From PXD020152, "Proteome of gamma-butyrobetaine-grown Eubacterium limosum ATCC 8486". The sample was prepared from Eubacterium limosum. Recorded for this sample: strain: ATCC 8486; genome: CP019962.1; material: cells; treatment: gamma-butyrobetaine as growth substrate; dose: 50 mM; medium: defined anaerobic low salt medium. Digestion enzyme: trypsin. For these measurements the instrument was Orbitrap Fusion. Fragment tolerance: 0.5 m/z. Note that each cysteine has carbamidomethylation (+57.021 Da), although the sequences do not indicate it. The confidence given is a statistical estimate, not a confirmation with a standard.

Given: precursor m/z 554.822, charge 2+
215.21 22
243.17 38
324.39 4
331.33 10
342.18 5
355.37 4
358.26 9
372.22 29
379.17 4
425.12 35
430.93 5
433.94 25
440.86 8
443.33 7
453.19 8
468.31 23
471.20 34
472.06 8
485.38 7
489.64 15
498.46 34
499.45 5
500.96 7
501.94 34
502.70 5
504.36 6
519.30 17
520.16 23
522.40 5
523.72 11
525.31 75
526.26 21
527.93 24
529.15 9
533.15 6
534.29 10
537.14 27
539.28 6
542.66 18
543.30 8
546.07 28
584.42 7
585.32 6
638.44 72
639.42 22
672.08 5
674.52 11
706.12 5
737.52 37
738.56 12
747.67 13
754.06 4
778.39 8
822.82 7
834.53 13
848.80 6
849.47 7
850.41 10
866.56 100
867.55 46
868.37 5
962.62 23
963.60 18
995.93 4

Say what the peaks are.
331.33: y3
468.31: y4
525.31: y5
638.44: y6
737.52: y7
866.56: y8
433.94: y8 2+
498.46: y9 2+
243.17: b2
372.22: b3
471.20: b4
584.42: b5
778.39: b7
849.47: b8
962.62: b9
453.19: b4-H2O
215.21: a2
443.33: a4
546.07: prec-H2O 2+
472.06: b4 isotope
526.26: y5 isotope
639.42: y6 isotope
738.56: y7 isotope
867.55: y8 isotope

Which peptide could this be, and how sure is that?
IEEVIGHAIK
Conf.: 99%